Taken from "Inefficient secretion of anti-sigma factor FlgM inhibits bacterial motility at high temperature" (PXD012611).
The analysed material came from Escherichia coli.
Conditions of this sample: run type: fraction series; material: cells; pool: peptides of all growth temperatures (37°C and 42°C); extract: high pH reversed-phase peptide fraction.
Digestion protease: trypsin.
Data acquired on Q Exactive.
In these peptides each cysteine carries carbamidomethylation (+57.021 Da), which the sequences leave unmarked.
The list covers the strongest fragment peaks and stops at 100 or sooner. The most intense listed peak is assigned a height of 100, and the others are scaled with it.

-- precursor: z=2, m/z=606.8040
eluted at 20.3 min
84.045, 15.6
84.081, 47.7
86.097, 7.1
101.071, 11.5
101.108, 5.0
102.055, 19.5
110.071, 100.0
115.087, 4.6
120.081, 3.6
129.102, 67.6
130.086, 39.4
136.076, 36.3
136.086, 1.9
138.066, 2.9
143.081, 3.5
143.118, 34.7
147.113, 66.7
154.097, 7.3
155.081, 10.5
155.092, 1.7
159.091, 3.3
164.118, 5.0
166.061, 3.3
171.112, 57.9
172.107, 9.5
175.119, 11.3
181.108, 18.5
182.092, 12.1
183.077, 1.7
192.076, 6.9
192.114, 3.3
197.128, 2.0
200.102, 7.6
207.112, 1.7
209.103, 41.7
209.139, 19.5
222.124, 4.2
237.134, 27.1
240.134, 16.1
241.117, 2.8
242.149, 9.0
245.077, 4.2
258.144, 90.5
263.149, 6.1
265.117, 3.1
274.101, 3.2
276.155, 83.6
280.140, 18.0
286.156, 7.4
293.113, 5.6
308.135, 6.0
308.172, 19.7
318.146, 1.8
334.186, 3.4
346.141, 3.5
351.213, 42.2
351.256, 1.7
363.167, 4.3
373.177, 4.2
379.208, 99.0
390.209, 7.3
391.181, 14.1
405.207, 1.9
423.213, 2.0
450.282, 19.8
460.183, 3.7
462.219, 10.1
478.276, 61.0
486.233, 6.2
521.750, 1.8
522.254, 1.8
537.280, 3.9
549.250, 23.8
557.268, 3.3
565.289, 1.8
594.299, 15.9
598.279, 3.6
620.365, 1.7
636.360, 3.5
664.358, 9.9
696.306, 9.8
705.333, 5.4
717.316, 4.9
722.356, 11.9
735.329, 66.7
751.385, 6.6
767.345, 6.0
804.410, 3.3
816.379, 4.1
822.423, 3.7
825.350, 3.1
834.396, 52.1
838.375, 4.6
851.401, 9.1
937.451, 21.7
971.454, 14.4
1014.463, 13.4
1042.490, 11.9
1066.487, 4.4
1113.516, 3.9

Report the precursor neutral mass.
1211.593 Da, which is the difference m/z − 1.00728 multiplied by 2.

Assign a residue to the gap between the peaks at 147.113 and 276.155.
The gap is 129.042, which matches glutamate (E), residue mass 129.043.

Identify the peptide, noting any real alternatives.
1. VAAHVWSADEK (near certain)

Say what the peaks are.
- imm. E-H2O, 84.045
- imm. K-NH3, 84.081
- imm. K, 101.108
- imm. E, 102.055
- imm. H, 110.071
- int. AA-CO, 115.087
- y1-H2O+, 129.102
- y1-NH3+, 130.086
- int. AA, 143.081
- a2+, 143.118
- y1+, 147.113
- imm. W, 159.091
- b2+, 171.112
- int. AH-CO, 181.108
- int. AH, 209.103
- int. HV-CO, 209.139
- int. HV, 237.134
- b3+, 242.149
- int. DE, 245.077
- y2-H2O+, 258.144
- int. SAD, 274.101
- y2+, 276.155
- int. AAH, 280.140
- int. VW, 286.156
- int. AHV, 308.172
- a4+, 351.213
- b4+, 379.208
- y3+, 391.181
- int. HVW, 423.213
- a5+, 450.282
- int. WSAD, 460.183
- y4+, 462.219
- b5+, 478.276
- y8++, 486.233
- y9++, 521.750
- y9++ M+1, 522.254
- y5+, 549.250
- y10++, 557.268
- a6+, 636.360
- b6+, 664.358
- y6-H2O+, 717.316
- y6+, 735.329
- b7+, 751.385
- b8-H2O+, 804.410
- y7-H2O+, 816.379
- b8+, 822.423
- y7+, 834.396
- b9+, 937.451
- y8+, 971.454
- y9+, 1042.490
- b10+, 1066.487

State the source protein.
Aldose 1-epimerase (galM, P0A9C3), residues 259 to 269.

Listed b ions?
b2, b3, b4, b5, b6, b7, b8, b9 and b10.

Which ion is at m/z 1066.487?
m/z 1066.487 corresponds to b10+, i.e. the first 10 residues (VAAHVWSADE), charge 1+.